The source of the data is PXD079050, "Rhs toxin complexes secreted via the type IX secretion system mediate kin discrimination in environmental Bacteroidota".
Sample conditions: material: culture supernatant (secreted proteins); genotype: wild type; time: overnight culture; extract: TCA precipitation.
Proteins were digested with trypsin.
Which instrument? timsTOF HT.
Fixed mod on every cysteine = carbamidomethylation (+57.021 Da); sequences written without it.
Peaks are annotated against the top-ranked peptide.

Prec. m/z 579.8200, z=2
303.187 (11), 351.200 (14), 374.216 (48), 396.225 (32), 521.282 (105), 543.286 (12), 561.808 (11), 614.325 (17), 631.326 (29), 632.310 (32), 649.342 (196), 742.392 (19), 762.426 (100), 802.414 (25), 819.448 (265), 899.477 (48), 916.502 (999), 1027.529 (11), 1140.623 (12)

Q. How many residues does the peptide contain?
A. The peptide has 10 residues.

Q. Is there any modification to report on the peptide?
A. No modifications to list.

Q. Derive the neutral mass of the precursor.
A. 1157.625 Da, calculated as (m/z − 1.00728) × 2.

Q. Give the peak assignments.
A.
* 374.216 = y(3) +AQR
* 521.282 = y(4) +F
* 649.342 = y(5) +Q
* 762.426 = y(6) +L
* 819.448 = y(7) +G
* 916.502 = y(8) +P
* 632.310 = y(5)-NH3
* 802.414 = y(7)-NH3
* 899.477 = y(8)-NH3
* 1027.529 = y(9)-H2O
* 396.225 = internal PGLQ

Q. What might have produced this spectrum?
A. LEPGLQFAQR - 99%